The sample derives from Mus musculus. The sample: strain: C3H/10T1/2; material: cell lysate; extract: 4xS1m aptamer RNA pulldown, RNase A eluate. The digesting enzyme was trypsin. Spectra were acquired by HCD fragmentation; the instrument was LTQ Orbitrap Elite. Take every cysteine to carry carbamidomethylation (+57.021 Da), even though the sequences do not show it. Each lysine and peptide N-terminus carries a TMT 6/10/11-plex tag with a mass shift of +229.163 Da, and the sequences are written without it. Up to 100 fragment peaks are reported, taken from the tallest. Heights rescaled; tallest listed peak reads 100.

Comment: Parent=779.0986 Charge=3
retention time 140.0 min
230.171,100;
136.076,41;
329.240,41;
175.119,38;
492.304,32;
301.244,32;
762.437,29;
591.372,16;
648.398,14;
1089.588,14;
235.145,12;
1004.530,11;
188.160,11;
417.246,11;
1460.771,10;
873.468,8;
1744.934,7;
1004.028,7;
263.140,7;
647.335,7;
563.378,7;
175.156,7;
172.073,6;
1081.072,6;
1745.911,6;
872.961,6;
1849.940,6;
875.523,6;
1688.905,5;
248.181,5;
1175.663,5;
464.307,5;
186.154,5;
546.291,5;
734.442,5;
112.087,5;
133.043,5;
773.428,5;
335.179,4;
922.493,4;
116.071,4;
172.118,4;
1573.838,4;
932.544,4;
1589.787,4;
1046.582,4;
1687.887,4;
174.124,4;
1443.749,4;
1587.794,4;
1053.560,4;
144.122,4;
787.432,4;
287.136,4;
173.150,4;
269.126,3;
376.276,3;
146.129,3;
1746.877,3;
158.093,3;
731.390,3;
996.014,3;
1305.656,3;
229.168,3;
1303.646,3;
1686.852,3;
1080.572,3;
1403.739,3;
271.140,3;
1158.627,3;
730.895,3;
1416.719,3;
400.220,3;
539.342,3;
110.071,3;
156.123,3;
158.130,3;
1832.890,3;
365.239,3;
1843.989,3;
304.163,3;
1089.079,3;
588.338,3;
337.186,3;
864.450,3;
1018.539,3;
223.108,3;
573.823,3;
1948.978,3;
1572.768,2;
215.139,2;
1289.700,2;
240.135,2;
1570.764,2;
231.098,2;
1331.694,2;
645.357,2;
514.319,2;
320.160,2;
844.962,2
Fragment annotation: [(175.12, "y1"), (304.16, "y2"), (417.25, "y3"), (546.29, "y4"), (647.34, "y5"), (1175.66, "y8"), (588.34, "y8++"), (1289.70, "y9"), (645.36, "y9++"), (1403.74, "y10"), (1460.77, "y11"), (730.90, "y11++"), (1573.84, "y12"), (787.43, "y12++"), (1687.89, "y13"), (1744.93, "y14"), (872.96, "y14++"), (1843.99, "y15"), (922.49, "y15++"), (1004.03, "y16++"), (329.24, "b1"), (492.30, "b2"), (591.37, "b3"), (648.40, "b4"), (762.44, "b5"), (875.52, "b6"), (932.54, "b7"), (1046.58, "b8"), (1331.69, "b11"), (158.09, "y1-NH3"), (287.14, "y2-NH3"), (400.22, "y3-NH3"), (1158.63, "y8-NH3"), (1443.75, "y11-NH3"), (864.45, "y14-NH3++"), (301.24, "a1"), (464.31, "a2"), (563.38, "a3"), (734.44, "a5"), (773.43, "precursor-NH3+++"), (172.07, "int. GN"), (231.10, "int. TE"), (235.15, "int. YV-CO"), (263.14, "int. YV"), (271.14, "int. VGN"), (320.16, "int. YVG"), (112.09, "immonium R-NH3"), (136.08, "immonium Y"), (230.17, "intact tag"), (731.39, "y11++ M+1"), (873.47, "y14++ M+1"), (1004.53, "y16++ M+1")]
Proposed sequence: VYVGNLGNNGNKTELER [0.99]
Molecular formula: C95[13C]8H169N27[15N]2O32 | Monoisotopic mass: 2334.2698 Da | Precursor error: +1.8 ppm | From protein: Serine/arginine-rich splicing factor 3 (Srsf3, P84104) | Location: 12-28 | Species: Mus musculus | Order not fixed by the main ion series: G10-N11